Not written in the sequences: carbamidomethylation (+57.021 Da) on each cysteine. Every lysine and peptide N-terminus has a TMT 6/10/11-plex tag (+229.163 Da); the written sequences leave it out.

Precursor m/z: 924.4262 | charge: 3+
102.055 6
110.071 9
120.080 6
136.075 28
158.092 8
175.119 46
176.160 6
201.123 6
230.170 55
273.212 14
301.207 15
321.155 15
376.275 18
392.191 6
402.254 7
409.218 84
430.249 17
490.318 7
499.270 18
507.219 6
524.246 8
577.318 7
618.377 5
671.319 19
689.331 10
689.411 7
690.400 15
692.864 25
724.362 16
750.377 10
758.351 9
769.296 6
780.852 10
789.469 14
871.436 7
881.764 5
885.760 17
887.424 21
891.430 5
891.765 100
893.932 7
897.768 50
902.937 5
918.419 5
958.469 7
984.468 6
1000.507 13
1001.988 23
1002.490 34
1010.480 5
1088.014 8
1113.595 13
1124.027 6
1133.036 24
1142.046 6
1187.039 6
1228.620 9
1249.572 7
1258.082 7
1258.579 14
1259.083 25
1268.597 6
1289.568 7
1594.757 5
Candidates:
1. AES[Phospho]GDSLSSEDRDLLYSIDAYR (prob. 99%)
Modifications: phosphorylation on S3 | Formula: C111[13C]4H181N29[15N]O47P | Precursor error: +1.1 ppm | Bond coverage: 15 of 21 | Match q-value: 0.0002 | Measured neutral mass: 2770.257 Da | Residues the ladder does not order: G4-D5, L7-E10, S17-I18, A20-Y21
Explained peaks:
- 102.06: imm. E
- 136.08: imm. Y
- 158.09: y1-NH3
- 175.12: y1
- 201.12: SL internal
- 230.17: cleaved tag
- 273.21: a1
- 301.21: b1
- 321.16: y2-NH3
- 392.19: y3-NH3
- 402.25: a2
- 409.22: y3
- 430.25: b2
- 499.27: b3-H3PO4
- 507.22: y4-NH3
- 524.25: y4
- 671.32: b5-H3PO4
- 692.86: y11 2+
- 724.36: y6
- 750.38: y12 2+
- 758.35: b6-H3PO4
- 769.30: b5
- 780.85: b13-H3PO4 2+
- 871.44: b7-H3PO4
- 887.42: y7
- 891.77: precursor-H3PO4 3+
- 893.93: b15-H3PO4 2+
- 918.42: precursor-H2O 3+
- 958.47: y16 2+
- 1000.51: y8
- 1001.99: y17 2+
- 1002.49: y17 2+ isotope
- 1088.01: y19 2+
- 1113.60: y9
- 1133.04: b19-H3PO4 2+
- 1187.04: y21-H3PO4 2+
- 1228.62: y10
- 1289.57: b11-H3PO4

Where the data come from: Organism(s): Rattus norvegicus. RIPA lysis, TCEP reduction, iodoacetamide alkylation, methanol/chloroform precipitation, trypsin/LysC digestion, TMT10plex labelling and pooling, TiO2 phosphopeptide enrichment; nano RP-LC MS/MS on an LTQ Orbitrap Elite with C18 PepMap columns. Experimental condition: strain: INS-1E; material: cell lysate; medium: Krebs-Ringer bicarbonate HEPES buffer; extract: TiO2 phosphopeptide-enriched; multiplexed conditions: high glucose 16.7 mM and low glucose 2.5 mM at 5, 30 and 60 min. Peptides were produced with trypsin as the protease. Data were collected on LTQ Orbitrap Elite.